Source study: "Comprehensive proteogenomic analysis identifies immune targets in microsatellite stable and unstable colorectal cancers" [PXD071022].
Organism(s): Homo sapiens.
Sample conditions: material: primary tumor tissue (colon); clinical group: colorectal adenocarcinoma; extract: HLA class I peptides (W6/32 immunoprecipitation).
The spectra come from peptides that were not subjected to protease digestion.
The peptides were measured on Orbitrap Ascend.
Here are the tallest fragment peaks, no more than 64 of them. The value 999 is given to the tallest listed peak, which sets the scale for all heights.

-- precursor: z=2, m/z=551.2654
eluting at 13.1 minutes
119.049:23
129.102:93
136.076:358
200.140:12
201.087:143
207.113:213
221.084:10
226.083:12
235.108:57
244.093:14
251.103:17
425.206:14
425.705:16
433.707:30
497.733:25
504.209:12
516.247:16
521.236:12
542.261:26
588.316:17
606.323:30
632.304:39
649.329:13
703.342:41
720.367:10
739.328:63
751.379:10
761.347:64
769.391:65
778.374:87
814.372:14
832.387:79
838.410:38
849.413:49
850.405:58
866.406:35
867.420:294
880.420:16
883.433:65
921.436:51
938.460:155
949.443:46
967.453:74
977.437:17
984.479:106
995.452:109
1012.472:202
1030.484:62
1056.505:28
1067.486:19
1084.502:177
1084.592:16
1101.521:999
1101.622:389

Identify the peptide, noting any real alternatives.
1) YAKKDYNEA [near certain, 99%]

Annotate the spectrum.
739.33 (y6) | 867.42 (y7) | 938.46 (y8) | 235.11 (b2) | 606.32 (b5) | 769.39 (b6) | 883.43 (b7) | 1012.47 (b8) | 201.09 (y2-H2O) | 849.41 (y7-H2O) | 850.41 (y7-NH3) | 425.21 (y7-H2O++) | 425.71 (y7-NH3++) | 921.44 (y8-NH3) | 588.32 (b5-H2O) | 751.38 (b6-H2O) | 866.41 (b7-NH3) | 433.71 (b7-NH3++) | 995.45 (b8-NH3) | 497.73 (b8-H2O++) | 207.11 (a2) | 984.48 (a8) | 542.26 (prec-H2O++) | 1101.52 (prec) | 200.14 (internal AK) | 226.08 (internal NE-H2O) | 244.09 (internal NE) | 521.24 (internal KDYN) | 136.08 (Imm-Y)

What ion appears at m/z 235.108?
m/z 235.108 is assigned as b2, that is, the first 2 residues (YA), charge 1+.